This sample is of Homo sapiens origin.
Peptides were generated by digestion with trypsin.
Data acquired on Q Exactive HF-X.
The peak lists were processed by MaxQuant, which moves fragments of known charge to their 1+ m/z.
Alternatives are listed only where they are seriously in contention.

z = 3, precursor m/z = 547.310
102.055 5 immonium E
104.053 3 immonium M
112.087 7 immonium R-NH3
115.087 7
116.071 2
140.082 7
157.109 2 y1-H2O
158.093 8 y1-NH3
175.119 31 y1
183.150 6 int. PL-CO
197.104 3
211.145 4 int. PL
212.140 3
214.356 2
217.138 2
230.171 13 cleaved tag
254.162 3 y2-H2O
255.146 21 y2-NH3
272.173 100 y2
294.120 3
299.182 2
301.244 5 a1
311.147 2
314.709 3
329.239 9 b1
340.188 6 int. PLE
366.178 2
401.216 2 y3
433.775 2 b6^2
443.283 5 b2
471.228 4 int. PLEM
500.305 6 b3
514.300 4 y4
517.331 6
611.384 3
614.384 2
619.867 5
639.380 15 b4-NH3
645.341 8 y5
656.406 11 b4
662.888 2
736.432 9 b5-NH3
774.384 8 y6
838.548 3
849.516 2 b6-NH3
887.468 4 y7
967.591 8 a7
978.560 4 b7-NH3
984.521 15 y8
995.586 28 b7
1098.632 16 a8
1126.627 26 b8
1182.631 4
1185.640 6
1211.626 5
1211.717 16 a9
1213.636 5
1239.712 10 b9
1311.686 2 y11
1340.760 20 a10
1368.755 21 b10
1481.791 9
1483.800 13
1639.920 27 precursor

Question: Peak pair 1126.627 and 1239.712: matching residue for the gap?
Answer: The gap amounts to 113.085; the matching residue is leucine or isoleucine (L/I) at residue mass 113.084.

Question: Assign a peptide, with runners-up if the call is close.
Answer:
  [TMT6plex]-VNGRPLEMIEPR (very high, 99%)

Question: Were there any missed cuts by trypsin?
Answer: No site was missed.

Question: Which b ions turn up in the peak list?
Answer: b1, b2, b3, b4, b6, b7, b8, b9 and b10.

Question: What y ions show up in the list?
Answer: y1, y2, y3, y4, y5, y6, y7, y8 and y11.

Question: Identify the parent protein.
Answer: Small ribosomal subunit protein uS9 (RPS16, P62249), residues 34 to 45.